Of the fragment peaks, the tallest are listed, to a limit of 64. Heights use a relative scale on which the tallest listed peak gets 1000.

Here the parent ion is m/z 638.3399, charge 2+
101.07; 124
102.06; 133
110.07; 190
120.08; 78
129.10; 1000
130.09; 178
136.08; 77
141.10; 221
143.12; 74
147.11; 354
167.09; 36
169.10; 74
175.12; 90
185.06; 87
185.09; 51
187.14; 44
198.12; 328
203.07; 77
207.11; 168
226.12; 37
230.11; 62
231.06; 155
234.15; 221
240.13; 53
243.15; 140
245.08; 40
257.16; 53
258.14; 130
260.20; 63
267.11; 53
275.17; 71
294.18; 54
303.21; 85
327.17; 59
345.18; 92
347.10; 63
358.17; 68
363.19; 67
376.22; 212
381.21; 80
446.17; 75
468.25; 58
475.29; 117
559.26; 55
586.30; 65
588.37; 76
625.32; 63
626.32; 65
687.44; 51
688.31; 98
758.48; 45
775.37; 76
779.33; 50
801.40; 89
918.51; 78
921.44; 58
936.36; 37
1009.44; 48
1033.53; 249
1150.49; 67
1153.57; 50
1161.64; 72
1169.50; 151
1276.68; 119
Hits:
- (cam)-GKDC(cam)AVIVTQK (85%)
Elemental formula: C53H94N16O18S; Intensity explained: 47%; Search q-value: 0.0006; Precursor neutral mass: 1274.665 Da; Order not shown by the fragments: none
Fragment assignments:
101.07; 124 imm Q
102.06; 133 ?
110.07; 190 ?
120.08; 78 ?
129.10; 1000 y1-H2O
130.09; 178 y1-NH3
136.08; 77 ?
141.10; 221 ?
143.12; 74 ?
147.11; 354 y1
167.09; 36 ?
169.10; 74 ?
175.12; 90 ?
185.06; 87 ?
185.09; 51 ?
187.14; 44 ?
198.12; 328 ?
203.07; 77 ?
207.11; 168 ?
226.12; 37 b2-NH3
230.11; 62 ?
231.06; 155 ?
234.15; 221 ?
240.13; 53 ?
243.15; 140 b2
245.08; 40 ?
257.16; 53 y2-H2O
258.14; 130 y2-NH3
260.20; 63 ?
267.11; 53 ?
275.17; 71 y2
294.18; 54 ?
303.21; 85 ?
327.17; 59 ?
345.18; 92 ?
347.10; 63 internal-DC(cam)A
358.17; 68 b3
363.19; 67 ?
376.22; 212 y3
381.21; 80 ?
446.17; 75 internal-DC(cam)AV
468.25; 58 ?
475.29; 117 y4
559.26; 55 ?
586.30; 65 ?
588.37; 76 y5
625.32; 63 ?
626.32; 65 ?
687.44; 51 y6
688.31; 98 b6
758.48; 45 y7
775.37; 76 ?
779.33; 50 ?
801.40; 89 b7
918.51; 78 y8
921.44; 58 ?
936.36; 37 ?
1009.44; 48 ?
1033.53; 249 y9
1150.49; 67 ?
1153.57; 50 ?
1161.64; 72 y10
1169.50; 151 ?
1276.68; 119 ?

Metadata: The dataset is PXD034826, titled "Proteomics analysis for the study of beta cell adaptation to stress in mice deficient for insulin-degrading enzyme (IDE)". In terms of species, the sample is from Mus musculus. The study asks how deficiency of insulin-degrading enzyme (IDE) affects protein homeostasis and the unfolded protein response in pancreatic beta cells. Islets from three IDE knockout and three wild-type non-obese diabetic (NOD) mice were compared by label-free proteomics, each sample injected three times. Experimental condition: strain: NOD; material: pancreatic islets. Digestion protease: trypsin. The measurements were made on timsTOF. Fragments with a clear isotope pattern were recalculated as singly charged ions.